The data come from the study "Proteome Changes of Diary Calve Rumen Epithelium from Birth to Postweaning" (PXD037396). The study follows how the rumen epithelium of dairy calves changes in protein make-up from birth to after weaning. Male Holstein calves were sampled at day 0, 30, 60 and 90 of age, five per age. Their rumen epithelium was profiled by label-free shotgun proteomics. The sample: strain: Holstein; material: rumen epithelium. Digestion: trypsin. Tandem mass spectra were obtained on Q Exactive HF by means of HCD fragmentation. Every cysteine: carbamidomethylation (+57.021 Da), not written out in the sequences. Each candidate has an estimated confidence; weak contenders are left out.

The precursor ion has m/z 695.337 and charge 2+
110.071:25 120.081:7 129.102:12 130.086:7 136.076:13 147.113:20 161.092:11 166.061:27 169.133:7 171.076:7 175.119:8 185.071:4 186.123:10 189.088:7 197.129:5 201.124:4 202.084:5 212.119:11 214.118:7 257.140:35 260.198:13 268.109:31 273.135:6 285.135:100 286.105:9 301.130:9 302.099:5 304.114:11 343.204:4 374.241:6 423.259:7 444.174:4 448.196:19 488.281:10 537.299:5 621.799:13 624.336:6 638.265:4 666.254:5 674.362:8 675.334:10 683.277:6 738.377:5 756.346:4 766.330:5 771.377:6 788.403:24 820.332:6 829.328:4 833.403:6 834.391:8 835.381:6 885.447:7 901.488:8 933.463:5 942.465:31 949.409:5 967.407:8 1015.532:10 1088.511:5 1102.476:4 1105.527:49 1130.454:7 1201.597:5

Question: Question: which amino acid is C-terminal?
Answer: Lysine, i.e. K.

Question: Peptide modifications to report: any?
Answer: No reportable modification.

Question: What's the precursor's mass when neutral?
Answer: Using (m/z − 1.00728) × 2, the mass is 1388.659 Da.

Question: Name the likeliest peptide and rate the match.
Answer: FHYGFNSNYLK (99%)

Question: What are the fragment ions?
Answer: 110.071 = Imm-H; 120.081 = Imm-F; 129.102 = y1-18; 130.086 = y1-17; 136.076 = Imm-Y; 147.113 = y1; 202.084 = int NS; 257.140 = a2; 260.198 = y2; 273.135 = int HY-28; 285.135 = b2; 301.130 = int HY; 423.259 = y3; 448.196 = b3; 537.299 = y4; 621.799 = y10^2+; 624.336 = y5; 738.377 = y6; 766.330 = b6; 885.447 = y7; 942.465 = y8; 967.407 = b8; 1088.511 = y9-17; 1102.476 = a9; 1105.527 = y9; 1130.454 = b9

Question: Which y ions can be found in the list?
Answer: y1, y2, y3, y4, y5, y6, y7, y8, y9 and y10.